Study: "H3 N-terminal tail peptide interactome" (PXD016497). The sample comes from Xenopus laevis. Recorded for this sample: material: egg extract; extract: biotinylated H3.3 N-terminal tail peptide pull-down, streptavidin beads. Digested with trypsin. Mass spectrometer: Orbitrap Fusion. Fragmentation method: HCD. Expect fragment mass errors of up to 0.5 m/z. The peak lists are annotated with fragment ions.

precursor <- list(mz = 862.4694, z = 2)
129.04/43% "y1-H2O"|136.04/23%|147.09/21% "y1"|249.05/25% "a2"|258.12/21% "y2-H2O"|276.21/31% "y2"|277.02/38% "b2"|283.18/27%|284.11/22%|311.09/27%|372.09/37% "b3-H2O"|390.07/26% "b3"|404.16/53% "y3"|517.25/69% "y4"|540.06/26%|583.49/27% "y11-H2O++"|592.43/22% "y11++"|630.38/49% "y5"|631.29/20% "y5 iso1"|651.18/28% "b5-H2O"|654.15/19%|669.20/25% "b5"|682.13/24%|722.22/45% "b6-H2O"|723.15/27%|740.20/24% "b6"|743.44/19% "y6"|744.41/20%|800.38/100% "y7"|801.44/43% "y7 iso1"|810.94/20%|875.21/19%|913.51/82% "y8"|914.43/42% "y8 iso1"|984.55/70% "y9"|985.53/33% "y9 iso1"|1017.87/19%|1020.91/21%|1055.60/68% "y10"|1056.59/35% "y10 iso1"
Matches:
- EFLC[Trioxidation]QAALGLILKEK (prob. 0.90)
Modifications: trioxidation on C4
Molecular formula: C77H130N18O24S
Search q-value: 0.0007
Protein match: Methylcrotonoyl-CoA carboxylase subunit alpha, mitochondrial (mccc1.S, Q6GMB7)
Location: 500-514
Species: Xenopus laevis
Precursor neutral mass: 1722.924 Da